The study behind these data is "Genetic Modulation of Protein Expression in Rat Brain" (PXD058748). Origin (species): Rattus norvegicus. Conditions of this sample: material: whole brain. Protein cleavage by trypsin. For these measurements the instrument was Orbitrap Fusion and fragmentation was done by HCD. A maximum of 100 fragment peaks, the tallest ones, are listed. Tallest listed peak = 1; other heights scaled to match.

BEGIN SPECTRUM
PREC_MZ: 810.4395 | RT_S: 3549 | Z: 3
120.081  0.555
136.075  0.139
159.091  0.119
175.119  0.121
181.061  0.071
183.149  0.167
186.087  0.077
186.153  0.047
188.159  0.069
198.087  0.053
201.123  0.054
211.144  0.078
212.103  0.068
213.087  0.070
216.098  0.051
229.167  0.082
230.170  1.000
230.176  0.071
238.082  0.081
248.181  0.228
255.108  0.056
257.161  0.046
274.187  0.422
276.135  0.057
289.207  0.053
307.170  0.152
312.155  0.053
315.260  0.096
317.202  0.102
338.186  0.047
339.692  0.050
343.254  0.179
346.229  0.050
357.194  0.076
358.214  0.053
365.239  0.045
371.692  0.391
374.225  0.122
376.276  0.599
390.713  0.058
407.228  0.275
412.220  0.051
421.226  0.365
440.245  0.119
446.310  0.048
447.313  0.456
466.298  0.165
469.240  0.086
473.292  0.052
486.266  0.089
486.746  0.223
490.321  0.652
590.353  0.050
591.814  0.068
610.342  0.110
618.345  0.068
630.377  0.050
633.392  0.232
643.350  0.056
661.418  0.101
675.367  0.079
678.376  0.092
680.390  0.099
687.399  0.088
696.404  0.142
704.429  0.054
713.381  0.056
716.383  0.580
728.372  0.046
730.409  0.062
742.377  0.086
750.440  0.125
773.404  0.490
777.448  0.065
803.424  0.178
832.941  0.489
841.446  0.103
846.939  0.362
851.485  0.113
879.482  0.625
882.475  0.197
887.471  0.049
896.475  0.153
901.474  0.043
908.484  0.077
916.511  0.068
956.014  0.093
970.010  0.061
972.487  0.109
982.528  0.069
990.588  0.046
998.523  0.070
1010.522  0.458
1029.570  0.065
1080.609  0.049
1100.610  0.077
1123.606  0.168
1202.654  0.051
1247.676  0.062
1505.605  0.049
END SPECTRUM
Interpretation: (+229.16)-VHM(+15.99)EVMPLFAGYLPLPDVR
Confidence: high, 99%
Close rivals: nothing close
Formula: C110[13C]4H178N25[15N]O28S2; Precursor mass error: +4.8 ppm; Matched intensity: 32%; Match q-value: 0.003; Neutral mass: 2428.297 Da; Stretches of unproven order: V1-H2, P7-L8, G11-L13, P14-L15, P16-D17
Marked peaks:
mz,ion
120.081,F immonium
136.075,Y immonium
175.119,y1
230.170,cleaved tag
257.161,y2-NH3
274.187,y2
276.135,int(FAG)
307.170,b3^2
312.155,int(PDV)
358.214,int(PLF)
371.692,b4^2
412.220,b5-H2O^2
421.226,b5^2
466.298,b2
469.240,y4-NH3
486.266,y4
486.746,b6^2
591.814,b8^2
678.376,b4-CH4SO
696.404,y6
742.377,b4
777.448,b5-CH4SO
841.446,b5
908.484,b6-CH4SO
972.487,b6
1029.570,y9
1100.610,y10
1247.676,y11